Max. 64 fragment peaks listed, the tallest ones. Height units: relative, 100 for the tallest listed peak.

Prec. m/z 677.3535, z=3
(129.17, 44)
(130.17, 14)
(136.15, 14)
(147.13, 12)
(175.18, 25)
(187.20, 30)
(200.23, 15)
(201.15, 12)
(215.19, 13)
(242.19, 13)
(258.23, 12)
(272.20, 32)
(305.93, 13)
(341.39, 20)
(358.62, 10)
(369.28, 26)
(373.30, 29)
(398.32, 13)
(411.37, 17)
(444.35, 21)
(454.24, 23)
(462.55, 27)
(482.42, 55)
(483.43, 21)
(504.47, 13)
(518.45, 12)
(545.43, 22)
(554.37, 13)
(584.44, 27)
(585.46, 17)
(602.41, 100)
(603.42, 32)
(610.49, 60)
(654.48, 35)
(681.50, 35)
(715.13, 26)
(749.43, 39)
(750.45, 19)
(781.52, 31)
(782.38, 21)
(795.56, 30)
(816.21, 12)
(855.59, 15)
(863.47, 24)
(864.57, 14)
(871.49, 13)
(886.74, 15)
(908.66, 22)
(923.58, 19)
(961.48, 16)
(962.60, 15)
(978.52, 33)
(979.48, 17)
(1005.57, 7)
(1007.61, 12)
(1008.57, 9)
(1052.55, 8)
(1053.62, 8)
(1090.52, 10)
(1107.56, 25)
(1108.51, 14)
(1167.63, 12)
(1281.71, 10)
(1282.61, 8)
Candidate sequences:
1. RVLIQANQEDNFGTATPR | 99%
Modifications: none; Elemental formula: C86H140N28O29; Precursor error: +2.2 ppm; Bonds covered: 15 of 17; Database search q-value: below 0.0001; Source protein: Nuclear pore complex protein Nup107 (Nup107, Q8BH74); Residues: 31-48; Measured neutral mass: 2029.039 Da
Fragment assignments: 129.17: a1, 175.18: y1, 187.20: y3(2+), 272.20: y2, 305.93: b5(2+), 341.39: b6(2+) or a3, 369.28: b3, 373.30: y3, 398.32: b7(2+), 444.35: y4, 462.55: b8(2+), 482.42: b4, 483.43: b4 M+1, 545.43: y5, 554.37: y10(2+), 584.44: b10(2+) or y6-H2O, 602.41: y6, 603.42: y6 M+1, 610.49: b5, 681.50: b6, 715.13: b12(2+), 749.43: y7, 750.45: y7 M+1, 795.56: b7, 863.47: y8, 864.57: y8 M+1, 923.58: b8, 961.48: y9-NH3, 978.52: y9, 979.48: y9 M+1, 1052.55: b9, 1090.52: y10-NH3, 1107.56: y10, 1108.51: y10 M+1, 1167.63: b10, 1281.71: b11, 1282.61: b11 M+1

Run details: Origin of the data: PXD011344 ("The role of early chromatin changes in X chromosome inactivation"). The material is from Mus musculus. The protease used was trypsin. The measurements used Orbitrap Fusion as the mass spectrometer and HCD for fragmentation. Fragments were measured at unit resolution, so match them within 0.5 m/z.